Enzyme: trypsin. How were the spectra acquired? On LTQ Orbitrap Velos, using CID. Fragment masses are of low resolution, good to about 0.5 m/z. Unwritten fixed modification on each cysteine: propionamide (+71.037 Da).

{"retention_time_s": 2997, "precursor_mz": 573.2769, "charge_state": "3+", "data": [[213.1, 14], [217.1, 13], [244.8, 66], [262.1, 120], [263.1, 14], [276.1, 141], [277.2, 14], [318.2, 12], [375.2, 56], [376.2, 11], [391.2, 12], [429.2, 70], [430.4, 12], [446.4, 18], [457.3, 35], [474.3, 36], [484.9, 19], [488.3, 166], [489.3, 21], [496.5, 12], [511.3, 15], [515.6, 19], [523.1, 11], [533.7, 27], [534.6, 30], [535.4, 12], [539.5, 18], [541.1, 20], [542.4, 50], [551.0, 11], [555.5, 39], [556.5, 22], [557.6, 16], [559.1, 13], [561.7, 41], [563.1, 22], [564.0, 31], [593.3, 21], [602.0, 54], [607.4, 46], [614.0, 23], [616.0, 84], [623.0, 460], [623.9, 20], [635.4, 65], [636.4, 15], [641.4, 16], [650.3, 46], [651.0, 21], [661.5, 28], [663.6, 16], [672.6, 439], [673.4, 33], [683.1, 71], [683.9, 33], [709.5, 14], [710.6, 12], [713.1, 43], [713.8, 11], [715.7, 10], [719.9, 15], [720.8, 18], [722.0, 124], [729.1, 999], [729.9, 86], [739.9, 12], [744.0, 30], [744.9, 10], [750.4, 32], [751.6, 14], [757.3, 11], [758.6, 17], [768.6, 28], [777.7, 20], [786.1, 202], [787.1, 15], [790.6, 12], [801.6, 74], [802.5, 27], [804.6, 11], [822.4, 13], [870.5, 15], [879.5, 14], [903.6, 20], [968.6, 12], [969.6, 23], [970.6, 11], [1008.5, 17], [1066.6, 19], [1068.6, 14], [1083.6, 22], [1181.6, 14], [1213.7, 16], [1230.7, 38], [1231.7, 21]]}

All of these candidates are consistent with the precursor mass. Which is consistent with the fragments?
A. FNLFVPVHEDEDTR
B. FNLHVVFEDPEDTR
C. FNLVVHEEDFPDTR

Answer: C

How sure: 99%
Labelled peaks:
  729.1 y12 2+
  623.0 y10 2+
  672.6 y11 2+
  786.1 y13 2+
  488.3 y4
  276.1 y2
  722.0 b12 2+
  262.1 b2
  616.0 b10 2+
  244.8 y4 2+
  635.4 y5
  375.2 b3
  542.4 b9 2+
  1230.7 b10
  474.3 b4
  457.3 b4-NH3
  750.4 y6
  1083.6 b9
  1231.7 b10 iso1
  489.3 y4 iso1
  636.4 y5 iso1
  751.6 y6 iso1
  376.2 b3 iso1